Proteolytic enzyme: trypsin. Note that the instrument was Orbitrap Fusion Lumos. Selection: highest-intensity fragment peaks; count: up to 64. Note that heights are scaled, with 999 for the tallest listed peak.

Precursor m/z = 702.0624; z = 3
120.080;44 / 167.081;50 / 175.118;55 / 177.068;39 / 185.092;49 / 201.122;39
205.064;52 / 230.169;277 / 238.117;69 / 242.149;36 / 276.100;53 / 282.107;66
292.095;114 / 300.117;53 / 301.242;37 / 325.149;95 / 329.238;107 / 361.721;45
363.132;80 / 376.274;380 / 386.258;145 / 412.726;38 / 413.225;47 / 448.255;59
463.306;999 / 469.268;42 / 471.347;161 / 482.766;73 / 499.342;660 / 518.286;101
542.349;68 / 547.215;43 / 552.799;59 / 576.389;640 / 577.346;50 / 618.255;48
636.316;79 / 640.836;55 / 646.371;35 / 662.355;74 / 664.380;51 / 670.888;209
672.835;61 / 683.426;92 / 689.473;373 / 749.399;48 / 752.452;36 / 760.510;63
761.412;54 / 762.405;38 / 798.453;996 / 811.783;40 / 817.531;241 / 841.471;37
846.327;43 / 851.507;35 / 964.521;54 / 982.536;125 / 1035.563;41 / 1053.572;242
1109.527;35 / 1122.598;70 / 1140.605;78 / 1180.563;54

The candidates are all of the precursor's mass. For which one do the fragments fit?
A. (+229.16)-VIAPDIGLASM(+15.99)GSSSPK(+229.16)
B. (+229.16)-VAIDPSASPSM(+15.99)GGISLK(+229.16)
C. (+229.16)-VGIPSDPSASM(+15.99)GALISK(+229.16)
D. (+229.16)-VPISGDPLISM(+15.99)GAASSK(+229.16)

C, which is (+229.16)-VGIPSDPSASM(+15.99)GALISK(+229.16). Matched fragment ions of the b and y series: 2 for A, 4 for B, 14 for C and 5 for D.

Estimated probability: 0.99
Matched peaks: {"y2": 463.306, "b6": 798.453, "b3": 499.342, "y3": 576.389, "y1": 376.274, "y4": 689.473, "tag ion": 230.169, "b9": 1053.572, "y6": 817.531, "a3": 471.347, "b2": 386.258, "b8": 982.536, "int(SM(+15.99)G)": 292.095, "b1": 329.238, "b5": 683.426, "int(ASM(+15.99)G)": 363.132, "b10": 1140.605, "b10-H2O": 1122.598, "int(PSD-H2O)": 282.107, "y5": 760.510, "b8-H2O": 964.521, "int(M(+15.99)GA)": 276.100, "int(PSD)": 300.117, "int(M(+15.99)G)": 205.064, "int(PS-H2O)": 167.081, "int(PS)": 185.092, "int(PSASM(+15.99)G)": 547.215, "b9-H2O": 1035.563, "int(M(+15.99)G-CO)": 177.068, "int(IS)": 201.122, "a1": 301.242, "int(GAL)": 242.149}